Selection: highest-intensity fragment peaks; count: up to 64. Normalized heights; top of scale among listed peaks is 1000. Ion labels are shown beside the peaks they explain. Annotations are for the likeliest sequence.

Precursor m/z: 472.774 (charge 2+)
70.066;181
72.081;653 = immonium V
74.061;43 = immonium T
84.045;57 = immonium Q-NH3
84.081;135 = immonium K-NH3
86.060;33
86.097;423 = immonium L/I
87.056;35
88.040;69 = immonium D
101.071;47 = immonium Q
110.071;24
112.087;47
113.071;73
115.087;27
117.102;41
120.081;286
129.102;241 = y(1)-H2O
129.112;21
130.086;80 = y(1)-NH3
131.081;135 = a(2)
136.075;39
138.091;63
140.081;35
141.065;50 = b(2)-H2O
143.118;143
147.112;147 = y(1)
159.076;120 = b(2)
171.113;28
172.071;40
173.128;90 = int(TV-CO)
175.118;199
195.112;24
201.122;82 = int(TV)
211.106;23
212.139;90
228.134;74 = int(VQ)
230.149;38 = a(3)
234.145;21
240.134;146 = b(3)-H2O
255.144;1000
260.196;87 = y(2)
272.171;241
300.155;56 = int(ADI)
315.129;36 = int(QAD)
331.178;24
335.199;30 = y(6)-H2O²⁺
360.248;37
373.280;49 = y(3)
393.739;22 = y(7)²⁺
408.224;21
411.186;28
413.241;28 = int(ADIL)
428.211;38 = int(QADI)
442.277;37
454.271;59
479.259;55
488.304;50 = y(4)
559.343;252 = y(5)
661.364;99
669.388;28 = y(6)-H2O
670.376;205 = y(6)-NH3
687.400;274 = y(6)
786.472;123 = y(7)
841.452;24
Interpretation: GTVQADILK - 0.99
Modified residues: none; Formula: C41H73N11O14; Calculated monoisotopic mass: 943.5338 Da; Intensity explained: 56%; Backbone bonds with an ion: 7 of 8; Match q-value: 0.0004; Organism: Flavobacterium johnsoniae; Neutral mass: 943.533 Da; Residues the ladder does not order: G1-T2

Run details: Sample: Flavobacterium johnsoniae. Experimental condition: strain: CJ1827 (streptomycin-resistant derivative of ATCC 17061); material: cell lysate; medium: Casitone Yeast Extract (CYE); extract: anti-GFP co-immunoprecipitation after DSSO cross-linking. The digestion used trypsin. Data acquired on Q Exactive Plus. Processing: isotope clusters collapsed and converted to charge 1; other peaks left as measured.